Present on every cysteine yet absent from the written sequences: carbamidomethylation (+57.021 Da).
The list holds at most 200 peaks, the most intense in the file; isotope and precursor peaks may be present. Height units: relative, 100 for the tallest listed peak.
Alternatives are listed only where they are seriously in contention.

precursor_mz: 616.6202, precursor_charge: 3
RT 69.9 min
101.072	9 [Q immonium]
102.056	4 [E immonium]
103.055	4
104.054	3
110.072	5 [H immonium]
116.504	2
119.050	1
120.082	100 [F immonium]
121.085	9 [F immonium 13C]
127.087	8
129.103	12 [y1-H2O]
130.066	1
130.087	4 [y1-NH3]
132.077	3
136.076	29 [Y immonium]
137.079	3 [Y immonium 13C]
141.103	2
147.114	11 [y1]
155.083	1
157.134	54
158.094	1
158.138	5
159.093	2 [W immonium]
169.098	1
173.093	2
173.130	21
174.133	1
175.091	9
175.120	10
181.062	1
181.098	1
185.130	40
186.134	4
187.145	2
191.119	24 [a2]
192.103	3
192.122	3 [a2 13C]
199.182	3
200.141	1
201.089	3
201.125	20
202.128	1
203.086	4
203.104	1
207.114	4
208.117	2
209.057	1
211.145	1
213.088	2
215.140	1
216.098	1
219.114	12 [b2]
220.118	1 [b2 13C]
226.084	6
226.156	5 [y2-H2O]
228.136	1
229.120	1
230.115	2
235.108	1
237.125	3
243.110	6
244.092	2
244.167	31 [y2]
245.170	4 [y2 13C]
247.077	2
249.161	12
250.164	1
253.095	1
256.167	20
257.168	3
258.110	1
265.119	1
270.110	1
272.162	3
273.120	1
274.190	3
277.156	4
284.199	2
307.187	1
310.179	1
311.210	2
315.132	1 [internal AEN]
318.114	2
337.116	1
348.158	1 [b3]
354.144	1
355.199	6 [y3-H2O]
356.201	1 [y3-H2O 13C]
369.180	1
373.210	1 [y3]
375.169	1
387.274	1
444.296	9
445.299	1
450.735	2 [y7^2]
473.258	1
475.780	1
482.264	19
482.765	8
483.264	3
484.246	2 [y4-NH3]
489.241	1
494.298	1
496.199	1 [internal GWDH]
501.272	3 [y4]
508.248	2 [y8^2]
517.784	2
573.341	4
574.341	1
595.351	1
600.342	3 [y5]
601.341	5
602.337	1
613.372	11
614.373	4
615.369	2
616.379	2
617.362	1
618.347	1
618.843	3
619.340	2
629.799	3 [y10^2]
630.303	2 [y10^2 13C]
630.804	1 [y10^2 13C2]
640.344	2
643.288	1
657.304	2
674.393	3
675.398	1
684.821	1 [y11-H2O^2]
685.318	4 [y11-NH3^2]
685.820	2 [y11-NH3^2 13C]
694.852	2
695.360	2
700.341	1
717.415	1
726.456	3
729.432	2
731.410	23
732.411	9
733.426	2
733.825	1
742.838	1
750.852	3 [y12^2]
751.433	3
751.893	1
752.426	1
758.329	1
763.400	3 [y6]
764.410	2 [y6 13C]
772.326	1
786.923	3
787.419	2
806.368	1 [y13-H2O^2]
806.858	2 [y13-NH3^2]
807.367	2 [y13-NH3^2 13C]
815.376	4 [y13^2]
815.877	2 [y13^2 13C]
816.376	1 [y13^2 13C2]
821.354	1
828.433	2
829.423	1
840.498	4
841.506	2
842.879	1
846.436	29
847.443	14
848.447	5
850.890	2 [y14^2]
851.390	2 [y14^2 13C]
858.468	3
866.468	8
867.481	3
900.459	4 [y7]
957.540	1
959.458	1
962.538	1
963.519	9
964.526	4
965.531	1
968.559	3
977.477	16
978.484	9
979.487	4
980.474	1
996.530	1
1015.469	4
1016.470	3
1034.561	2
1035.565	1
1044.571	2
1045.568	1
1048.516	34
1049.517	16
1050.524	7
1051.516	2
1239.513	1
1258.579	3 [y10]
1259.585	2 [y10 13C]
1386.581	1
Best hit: FAENQGWDHYVQEPK
Certainty: confident, 99%
Close rivals: none close
Mods: none; Calculated monoisotopic mass: 1846.8275 Da; Explained intensity: 33%; Backbone bonds with an ion: 12 of 14; Source protein: NADH dehydrogenase [ubiquinone] iron-sulfur protein 4, mitochondrial (CAALFM_C101010WA, A0A1D8PCD3); Residues: 116-130; Neutral mass: 1846.839 Da
Likely co-fragmented peptide: AIAMDGTEGLVR, 2+, precursor 616.82. Ions: y1 175.120, b2 185.130, b3 256.167, y2 274.190, y3 387.274, y4 444.296, y5 573.341, y7 731.410, y8 846.436, b10 959.458, y9 977.477, y10 1048.516

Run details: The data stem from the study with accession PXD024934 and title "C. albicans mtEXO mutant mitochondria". Sample origin: Candida albicans. Sample conditions: material: isolated mitochondria; extract: FASP trypsin digest. Proteins were subjected to digestion with trypsin. MS2 spectra: HCD, acquired on LTQ Orbitrap Elite.